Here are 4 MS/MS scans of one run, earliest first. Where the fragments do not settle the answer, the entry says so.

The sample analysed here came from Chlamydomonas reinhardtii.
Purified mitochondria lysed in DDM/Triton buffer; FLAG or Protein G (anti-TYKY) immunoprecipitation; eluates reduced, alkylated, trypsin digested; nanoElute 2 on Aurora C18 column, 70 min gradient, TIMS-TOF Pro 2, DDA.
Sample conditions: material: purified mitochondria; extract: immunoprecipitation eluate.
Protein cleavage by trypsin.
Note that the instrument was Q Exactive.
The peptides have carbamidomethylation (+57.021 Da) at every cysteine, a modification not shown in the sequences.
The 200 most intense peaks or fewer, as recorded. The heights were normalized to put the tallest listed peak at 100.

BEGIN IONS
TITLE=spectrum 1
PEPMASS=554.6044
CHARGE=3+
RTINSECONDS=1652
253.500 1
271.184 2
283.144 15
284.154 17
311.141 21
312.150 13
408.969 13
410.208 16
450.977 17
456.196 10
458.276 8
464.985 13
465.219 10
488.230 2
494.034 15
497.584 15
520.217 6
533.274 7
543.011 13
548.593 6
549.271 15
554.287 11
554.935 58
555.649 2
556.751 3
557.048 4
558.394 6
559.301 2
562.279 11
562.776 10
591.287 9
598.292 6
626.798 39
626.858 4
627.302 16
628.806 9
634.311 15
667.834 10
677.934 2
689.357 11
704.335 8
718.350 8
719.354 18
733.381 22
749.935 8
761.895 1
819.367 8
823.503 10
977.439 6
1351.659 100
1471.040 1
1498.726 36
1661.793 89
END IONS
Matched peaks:
533.274: y5
634.311: y6 +T
733.381: y7 +V
562.279: y11^2
626.798: y12^2 +E
1351.659: y13 +V
1498.726: y14 +F
311.141: b2 +YF
410.208: b3 +V
465.219: b8^2
283.144: a2
548.593: p-H2O^3
1661.793: p
562.776: y11^2+i
627.302: y12^2+i
Rank 1: YFVEGD[-18.0106]HVVTAEASR - 85% or something else - 15%
Mass error: +4.1 ppm

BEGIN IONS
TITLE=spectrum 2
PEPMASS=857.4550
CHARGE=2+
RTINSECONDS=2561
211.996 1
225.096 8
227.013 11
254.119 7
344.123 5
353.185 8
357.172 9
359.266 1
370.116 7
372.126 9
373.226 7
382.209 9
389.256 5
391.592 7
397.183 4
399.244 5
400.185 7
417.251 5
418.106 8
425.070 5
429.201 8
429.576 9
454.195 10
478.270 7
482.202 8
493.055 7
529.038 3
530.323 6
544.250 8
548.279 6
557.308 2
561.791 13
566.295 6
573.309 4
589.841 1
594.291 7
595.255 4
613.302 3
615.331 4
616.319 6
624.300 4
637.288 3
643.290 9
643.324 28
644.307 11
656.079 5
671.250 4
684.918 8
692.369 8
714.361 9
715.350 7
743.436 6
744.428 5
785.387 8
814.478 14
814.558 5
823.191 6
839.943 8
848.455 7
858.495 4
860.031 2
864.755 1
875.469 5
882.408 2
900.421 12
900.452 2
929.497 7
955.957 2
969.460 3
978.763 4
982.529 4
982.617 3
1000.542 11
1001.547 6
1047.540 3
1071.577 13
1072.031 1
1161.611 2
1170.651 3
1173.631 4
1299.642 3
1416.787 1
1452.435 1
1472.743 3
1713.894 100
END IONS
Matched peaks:
417.251: y4
530.323: y5 +L
743.436: y7 +NV
814.478: y8 +A
929.497: y9 +N[+0.9840]
1000.542: y10 +A
1071.577: y11 +A
1170.651: y12 +V
225.096: b2 +HS
397.183: b4 +TA
544.250: b5 +F
643.324: b6 +V
714.361: b7 +A
785.387: b8 +A
900.421: b9 +N[+0.9840]
882.408: b9-H2O
848.455: p-H2O^2
1713.894: p
400.185: int. N[+0.9840]ANV
1001.547: y10+i
Rank 1: HSTAFVAAN[+0.9840]ANVLGNVK - 99%
Mass error: +6.3 ppm

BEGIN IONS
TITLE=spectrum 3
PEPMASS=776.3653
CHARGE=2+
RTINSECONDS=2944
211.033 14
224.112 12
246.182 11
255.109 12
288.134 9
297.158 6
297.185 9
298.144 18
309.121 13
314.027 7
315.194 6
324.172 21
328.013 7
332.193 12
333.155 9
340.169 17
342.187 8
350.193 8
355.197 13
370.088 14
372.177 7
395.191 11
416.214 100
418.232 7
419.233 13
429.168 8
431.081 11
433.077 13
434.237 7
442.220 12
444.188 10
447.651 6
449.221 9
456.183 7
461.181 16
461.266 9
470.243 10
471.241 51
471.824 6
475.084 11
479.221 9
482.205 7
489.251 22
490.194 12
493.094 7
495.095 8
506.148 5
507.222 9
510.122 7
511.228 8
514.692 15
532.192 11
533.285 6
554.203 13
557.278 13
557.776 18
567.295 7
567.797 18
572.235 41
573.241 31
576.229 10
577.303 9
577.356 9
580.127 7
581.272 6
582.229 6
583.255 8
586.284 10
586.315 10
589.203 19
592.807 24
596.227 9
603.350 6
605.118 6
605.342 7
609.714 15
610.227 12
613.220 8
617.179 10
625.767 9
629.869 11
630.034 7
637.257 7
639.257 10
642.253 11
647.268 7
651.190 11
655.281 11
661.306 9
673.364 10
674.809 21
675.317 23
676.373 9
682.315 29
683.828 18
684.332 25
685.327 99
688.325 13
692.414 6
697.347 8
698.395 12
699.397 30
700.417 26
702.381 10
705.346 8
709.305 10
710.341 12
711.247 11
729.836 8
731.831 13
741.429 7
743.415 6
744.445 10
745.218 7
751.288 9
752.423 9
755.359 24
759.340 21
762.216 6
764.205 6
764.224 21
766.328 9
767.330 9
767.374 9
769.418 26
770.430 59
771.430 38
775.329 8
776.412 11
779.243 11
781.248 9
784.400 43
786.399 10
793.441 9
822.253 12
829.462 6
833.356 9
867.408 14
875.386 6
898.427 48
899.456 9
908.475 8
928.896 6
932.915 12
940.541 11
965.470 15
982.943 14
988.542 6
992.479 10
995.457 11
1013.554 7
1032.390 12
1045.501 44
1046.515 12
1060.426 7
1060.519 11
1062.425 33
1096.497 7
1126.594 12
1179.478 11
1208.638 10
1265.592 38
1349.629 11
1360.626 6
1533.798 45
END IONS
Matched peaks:
572.235: y5
685.327: y6 +L
784.400: y7 +V
898.427: y8 +N
1045.501: y9 +F
1265.592: y11 +GY
683.828: y12^2 +T
507.222: b5
867.408: b8 +FNV
767.374: y7-NH3
1349.629: y12-NH3
674.809: y12-H2O^2
675.317: y12-NH3^2
710.341: y13-H2O^2
490.194: b5-NH3
637.257: b6-NH3
482.205: int. GYFN
573.241: y5+i
684.332: y12^2+i
Rank 1: NATGYFNVLND[-18.0106]EGR - 70% or NATGYFNVLNDE[-18.0106]GR - 15% or something else - 15%
Localization is not certain.

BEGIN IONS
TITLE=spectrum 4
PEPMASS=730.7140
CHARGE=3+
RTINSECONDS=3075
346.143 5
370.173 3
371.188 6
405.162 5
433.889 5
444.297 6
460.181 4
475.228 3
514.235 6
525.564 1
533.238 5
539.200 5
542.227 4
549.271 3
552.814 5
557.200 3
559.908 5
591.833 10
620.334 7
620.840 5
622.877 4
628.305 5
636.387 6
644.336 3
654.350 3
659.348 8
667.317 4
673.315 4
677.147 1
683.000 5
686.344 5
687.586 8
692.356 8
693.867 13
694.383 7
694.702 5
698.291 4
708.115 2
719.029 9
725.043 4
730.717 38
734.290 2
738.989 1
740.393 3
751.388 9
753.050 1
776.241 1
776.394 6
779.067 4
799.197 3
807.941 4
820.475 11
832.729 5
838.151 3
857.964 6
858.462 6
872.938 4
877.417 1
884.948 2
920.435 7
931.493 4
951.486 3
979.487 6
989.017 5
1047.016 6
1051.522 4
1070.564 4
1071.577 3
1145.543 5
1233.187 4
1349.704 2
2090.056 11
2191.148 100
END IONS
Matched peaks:
444.297: y4
820.475: y8
591.833: y11^2 +PQH
620.334: y12^2 +G
693.867: y13^2 +F
751.388: y14^2 +N[+0.9840]
807.941: y15^2 +L
989.017: y18^2 +NFT
475.228: b4
725.043: p-NH3^3
730.717: p^3
620.840: y12^2+i
Rank 1: VNNFTLN[+0.9840]FGPQHPAAHGVLR - 70% or VNN[+0.9840]FTLNFGPQHPAAHGVLR - 10% or VNNFTLNFGPQHPAAHGVLR selected as M+1 - 5% or something else - 15%